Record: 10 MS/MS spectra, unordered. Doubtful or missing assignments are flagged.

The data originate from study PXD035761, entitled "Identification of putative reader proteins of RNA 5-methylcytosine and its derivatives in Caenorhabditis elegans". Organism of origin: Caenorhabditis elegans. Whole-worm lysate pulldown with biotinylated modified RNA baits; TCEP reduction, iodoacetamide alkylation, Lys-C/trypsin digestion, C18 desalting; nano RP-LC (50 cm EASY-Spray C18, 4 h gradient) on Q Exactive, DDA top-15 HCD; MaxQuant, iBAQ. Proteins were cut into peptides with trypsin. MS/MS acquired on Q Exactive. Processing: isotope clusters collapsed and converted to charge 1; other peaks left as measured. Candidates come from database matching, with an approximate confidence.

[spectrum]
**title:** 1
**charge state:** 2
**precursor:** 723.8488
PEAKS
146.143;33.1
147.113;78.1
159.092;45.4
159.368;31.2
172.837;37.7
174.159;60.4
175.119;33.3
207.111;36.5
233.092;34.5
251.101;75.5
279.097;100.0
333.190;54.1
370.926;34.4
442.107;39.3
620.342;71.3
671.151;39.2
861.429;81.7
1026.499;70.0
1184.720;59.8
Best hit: YSGINEYSSIWK
Probability: 90%
Monoisotopic mass: 1445.6827 Da
Species: Caenorhabditis elegans
Order not fixed by the main ion series: Y1-S2, G3-I4, N5-Y7, S8-I10
Ion assignments: y1 at 147.113 | imm(W) at 159.092 | b2-H2O at 233.092 | b2 at 251.101 | y2 at 333.190 | y5 at 620.342 | y8 at 1026.499

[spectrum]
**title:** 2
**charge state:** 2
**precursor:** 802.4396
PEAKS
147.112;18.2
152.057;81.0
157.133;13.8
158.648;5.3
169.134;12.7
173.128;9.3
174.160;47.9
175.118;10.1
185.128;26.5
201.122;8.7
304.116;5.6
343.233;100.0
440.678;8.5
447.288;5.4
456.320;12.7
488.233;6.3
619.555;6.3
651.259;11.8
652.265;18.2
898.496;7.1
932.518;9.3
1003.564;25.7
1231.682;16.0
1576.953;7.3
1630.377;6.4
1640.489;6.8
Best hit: LATSDLANQYALPVK
Probability: 99%
Monoisotopic mass: 1602.8617 Da
Species: Caenorhabditis elegans
Order not fixed by the main ion series: L1-A2, T3-S4, N8-A11, P13-V14
Ion assignments: y1 at 147.112 | a2 at 157.133 | b2 at 185.128 | y3 at 343.233 | y4 at 456.320 | b5 at 488.233 | y8 at 932.518 | y9 at 1003.564 | y11 at 1231.682

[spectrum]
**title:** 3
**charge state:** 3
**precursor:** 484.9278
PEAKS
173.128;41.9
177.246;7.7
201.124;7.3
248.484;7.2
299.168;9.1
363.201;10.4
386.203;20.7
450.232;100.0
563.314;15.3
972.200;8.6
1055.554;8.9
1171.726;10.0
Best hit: SINAILDYISTSR
Probability: 90%
Monoisotopic mass: 1451.7620 Da
Species: Caenorhabditis elegans
Order not fixed by the main ion series: S1-I2, N3-A4, I5-Y8, T11-R13
Ion assignments: a2 at 173.128 | b2 at 201.124 | y3 at 363.201 | b4 at 386.203 | y4 at 450.232 | y5 at 563.314

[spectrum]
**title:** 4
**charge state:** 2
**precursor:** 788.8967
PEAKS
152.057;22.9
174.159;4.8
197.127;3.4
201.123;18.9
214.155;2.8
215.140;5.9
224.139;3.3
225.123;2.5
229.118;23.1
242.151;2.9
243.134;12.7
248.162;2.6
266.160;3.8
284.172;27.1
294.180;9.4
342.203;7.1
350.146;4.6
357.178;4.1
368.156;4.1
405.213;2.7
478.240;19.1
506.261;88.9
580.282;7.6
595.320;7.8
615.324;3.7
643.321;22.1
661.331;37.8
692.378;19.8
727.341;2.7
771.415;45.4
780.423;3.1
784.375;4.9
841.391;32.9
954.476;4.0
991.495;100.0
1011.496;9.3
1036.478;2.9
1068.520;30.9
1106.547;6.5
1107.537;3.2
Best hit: DILENPDYQQITK
Probability: 90%
Monoisotopic mass: 1575.7781 Da
Species: Caenorhabditis elegans
Order not fixed by the main ion series: D1-I2, N5-D7, Y8-I11, T12-K13
Ion assignments: a2 at 201.123 | b2 at 229.118 | y2 at 248.162 | b3 at 342.203 | y6 at 780.423 | y9 at 1106.547

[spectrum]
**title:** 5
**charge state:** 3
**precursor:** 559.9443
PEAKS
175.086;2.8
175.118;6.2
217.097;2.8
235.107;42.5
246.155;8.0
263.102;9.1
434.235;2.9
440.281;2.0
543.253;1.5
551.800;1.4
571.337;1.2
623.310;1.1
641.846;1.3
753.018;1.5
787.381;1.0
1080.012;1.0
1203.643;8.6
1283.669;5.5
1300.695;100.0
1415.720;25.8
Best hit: DFDPTNIVEQTSRR
Probability: 90%
Monoisotopic mass: 1676.8118 Da
Species: Caenorhabditis elegans
Order not fixed by the main ion series: D1-F2, N6-R13
Ion assignments: y1 at 175.118 | a2 at 235.107 | b2 at 263.102 | y11+++ at 434.235 | y9++ at 551.800 | y11-H2O++ at 641.846 | y10 at 1203.643 | y11-NH3 at 1283.669 | y11 at 1300.695 | y12 at 1415.720

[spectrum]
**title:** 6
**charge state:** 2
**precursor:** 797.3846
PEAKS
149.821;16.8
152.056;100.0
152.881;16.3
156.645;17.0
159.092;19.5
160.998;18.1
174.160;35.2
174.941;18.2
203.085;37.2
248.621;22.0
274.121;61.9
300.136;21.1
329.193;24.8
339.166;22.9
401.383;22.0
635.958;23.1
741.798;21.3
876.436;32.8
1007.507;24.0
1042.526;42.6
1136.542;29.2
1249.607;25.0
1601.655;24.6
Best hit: AMAALEMEALSETAR
Probability: 90%
Monoisotopic mass: 1592.7538 Da
Species: Caenorhabditis elegans
Order not fixed by the main ion series: A1-M2, L5-M7, E8-R15
Ion assignments: b2 at 203.085 | b3 at 274.121 | y3-H2O at 329.193 | y8 at 876.436 | y11 at 1249.607

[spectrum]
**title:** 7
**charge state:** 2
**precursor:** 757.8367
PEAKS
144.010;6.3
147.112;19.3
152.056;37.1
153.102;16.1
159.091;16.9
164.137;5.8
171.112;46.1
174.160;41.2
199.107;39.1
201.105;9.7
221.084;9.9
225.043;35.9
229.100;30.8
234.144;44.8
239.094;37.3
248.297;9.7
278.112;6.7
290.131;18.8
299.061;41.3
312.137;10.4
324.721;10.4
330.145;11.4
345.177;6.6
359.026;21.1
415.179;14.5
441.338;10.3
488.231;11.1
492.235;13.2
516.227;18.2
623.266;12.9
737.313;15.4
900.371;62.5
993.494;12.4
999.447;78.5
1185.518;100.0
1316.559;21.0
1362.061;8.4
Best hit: TPMWVYNMEESK
Probability: 99%
Monoisotopic mass: 1513.6581 Da
Species: Caenorhabditis elegans
Order not fixed by the main ion series: T1-P2
Ion assignments: y1 at 147.112 | imm(W) at 159.091 | a2 at 171.112 | b2 at 199.107 | int(PM-CO) at 201.105 | int(PM) at 229.100 | y2 at 234.144 | int(YN) at 278.112 | b3-H2O at 312.137 | b3 at 330.145 | y3-H2O at 345.177 | int(PMW) at 415.179 | a4 at 488.231 | y4 at 492.235 | b4 at 516.227 | y5 at 623.266 | y6 at 737.313 | y7 at 900.371 | y8 at 999.447 | y9 at 1185.518 | y10 at 1316.559

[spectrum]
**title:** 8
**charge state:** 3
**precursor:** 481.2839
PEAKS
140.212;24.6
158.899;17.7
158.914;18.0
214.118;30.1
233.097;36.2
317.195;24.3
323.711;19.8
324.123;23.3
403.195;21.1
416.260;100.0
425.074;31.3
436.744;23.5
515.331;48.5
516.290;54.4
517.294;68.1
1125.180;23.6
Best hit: VTQVLSDALVVAAR
Probability: 60%
Ion assignments: y3 at 317.195 | y4 at 416.260 | y5 at 515.331

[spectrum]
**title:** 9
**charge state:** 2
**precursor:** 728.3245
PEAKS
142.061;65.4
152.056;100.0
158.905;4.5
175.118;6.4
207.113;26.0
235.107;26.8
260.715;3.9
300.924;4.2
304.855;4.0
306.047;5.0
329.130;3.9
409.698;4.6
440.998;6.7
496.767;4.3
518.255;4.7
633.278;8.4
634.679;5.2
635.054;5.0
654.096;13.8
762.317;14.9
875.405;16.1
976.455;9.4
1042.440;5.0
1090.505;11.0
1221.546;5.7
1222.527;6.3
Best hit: YAMNTLEDDVER
Probability: 99%
Monoisotopic mass: 1454.6348 Da
Species: Caenorhabditis elegans
Order not fixed by the main ion series: Y1-A2, D9-E11
Ion assignments: y1 at 175.118 | a2 at 207.113 | b2 at 235.107 | y4 at 518.255 | y5 at 633.278 | y6 at 762.317 | y7 at 875.405 | y8 at 976.455 | y9 at 1090.505 | y10 at 1221.546

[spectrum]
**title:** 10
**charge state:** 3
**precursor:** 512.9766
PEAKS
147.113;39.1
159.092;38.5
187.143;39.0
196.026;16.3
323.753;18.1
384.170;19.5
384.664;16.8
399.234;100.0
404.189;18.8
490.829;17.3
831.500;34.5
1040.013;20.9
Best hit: RIEIPPPTILYPK
Probability: 90%
Monoisotopic mass: 1535.9076 Da
Species: Caenorhabditis elegans
Order not fixed by the main ion series: R1-E3, I4-P6, P7-P12
Ion assignments: y1 at 147.113 | b3 at 399.234 | y7 at 831.500